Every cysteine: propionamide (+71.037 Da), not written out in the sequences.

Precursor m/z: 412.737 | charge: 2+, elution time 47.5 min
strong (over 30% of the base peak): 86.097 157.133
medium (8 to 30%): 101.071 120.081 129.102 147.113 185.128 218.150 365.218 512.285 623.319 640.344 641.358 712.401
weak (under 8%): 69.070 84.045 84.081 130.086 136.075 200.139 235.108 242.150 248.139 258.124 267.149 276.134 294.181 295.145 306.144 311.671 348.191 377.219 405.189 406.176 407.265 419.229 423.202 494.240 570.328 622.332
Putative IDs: {"ALQFFAK": "99%"}
Intensity explained: 84%; Protein match: Solute carrier family 12 member 1 (SLC12A1, A0AAA9RWL3); Protein positions: 530-536; Protein's organism: Bos taurus; Order taken from the database: none
Explained peaks:
- L/I immonium, 86.10
- a2, 157.13
- b2, 185.13
- Q immonium, 101.07
- y5-NH3, 623.32
- y4, 512.29
- y5, 640.34
- y2, 218.15
- y1, 147.11
- F immonium, 120.08
- y3, 365.22
- y1-H2O, 129.10
- y3-NH3, 348.19
- QF internal, 276.13
- y1-NH3, 130.09
- QFF internal, 423.20
- K-NH3 immonium, 84.08
- Q-NH3 immonium, 84.05
- QF-CO internal, 248.14
- LQ internal, 242.15
- FF internal, 295.15
- QFFA internal, 494.24
- y6²⁺, 377.22
- FF-CO internal, 267.15
- y2-H2O, 200.14

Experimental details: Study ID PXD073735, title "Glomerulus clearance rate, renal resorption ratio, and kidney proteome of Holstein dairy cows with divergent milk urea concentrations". The sample is from Bos taurus. Recorded for this sample: strain: German Holstein; material: kidney cortex and medulla; medium: total mixed ration, 15% crude protein. The enzyme used for digestion was trypsin. The measurements were made on Q Exactive HF.